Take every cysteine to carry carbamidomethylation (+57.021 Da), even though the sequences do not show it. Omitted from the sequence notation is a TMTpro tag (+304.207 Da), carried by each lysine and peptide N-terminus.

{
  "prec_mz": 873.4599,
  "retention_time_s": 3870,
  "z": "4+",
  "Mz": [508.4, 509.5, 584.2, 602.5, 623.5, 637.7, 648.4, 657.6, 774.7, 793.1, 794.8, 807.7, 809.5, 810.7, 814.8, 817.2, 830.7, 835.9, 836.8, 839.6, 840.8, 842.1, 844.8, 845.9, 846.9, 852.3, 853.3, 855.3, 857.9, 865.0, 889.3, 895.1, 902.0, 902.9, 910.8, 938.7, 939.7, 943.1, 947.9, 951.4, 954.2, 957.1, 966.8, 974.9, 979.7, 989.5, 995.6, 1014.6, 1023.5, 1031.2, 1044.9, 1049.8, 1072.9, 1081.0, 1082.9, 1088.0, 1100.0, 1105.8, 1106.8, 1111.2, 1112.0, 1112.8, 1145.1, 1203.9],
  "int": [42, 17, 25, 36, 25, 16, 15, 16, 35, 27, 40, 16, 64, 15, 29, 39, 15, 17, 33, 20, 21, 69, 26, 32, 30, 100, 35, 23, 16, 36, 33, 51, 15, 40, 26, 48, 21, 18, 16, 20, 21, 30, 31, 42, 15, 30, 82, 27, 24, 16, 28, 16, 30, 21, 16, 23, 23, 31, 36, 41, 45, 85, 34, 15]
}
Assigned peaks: none
Call: no confident match

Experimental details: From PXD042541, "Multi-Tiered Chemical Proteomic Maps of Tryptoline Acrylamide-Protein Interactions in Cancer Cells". This one is from Homo sapiens. Sample conditions: strain: Ramos; material: cells. The protein sample was treated with trypsin for digestion. Fragmentation used: CID. Fragment m/z values are accurate only to about 0.5.